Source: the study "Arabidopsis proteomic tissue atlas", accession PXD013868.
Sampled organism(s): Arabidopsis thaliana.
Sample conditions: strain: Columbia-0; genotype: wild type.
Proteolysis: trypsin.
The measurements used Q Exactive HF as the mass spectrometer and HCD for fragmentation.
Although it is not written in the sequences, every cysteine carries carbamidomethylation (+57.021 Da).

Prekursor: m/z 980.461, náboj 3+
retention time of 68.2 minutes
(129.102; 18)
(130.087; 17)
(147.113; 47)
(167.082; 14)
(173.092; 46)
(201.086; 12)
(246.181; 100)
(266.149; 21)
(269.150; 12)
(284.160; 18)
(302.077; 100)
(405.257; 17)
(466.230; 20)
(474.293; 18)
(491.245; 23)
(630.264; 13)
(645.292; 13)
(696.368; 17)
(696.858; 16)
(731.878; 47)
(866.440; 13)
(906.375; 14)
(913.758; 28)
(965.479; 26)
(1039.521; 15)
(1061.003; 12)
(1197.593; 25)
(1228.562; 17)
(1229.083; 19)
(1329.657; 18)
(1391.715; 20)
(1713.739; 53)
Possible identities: {"AEPSVYDTM(ox)PTGPDAPPEHVILDENTK": "90%"}
Chemical formula: C127H195N31O47S
Intensity explained: 49%
Bond coverage: 9 of 26
Neutral mass: 2938.361 Da
Assignments:
- y1, 147.113
- y4, 491.245
- y10, 1197.593
- y12, 1391.715
- y12^2, 696.368
- y13^2, 731.878
- y16^2, 866.440
- y18^2, 965.479
- y22^2, 1228.562
- y25^3, 913.758
- b2, 201.086
- y1-18, 129.102
- y1-17, 130.087
- b5-18, 466.230
- a2, 173.092
- internal-APP, 266.149
- internal-PSV, 284.160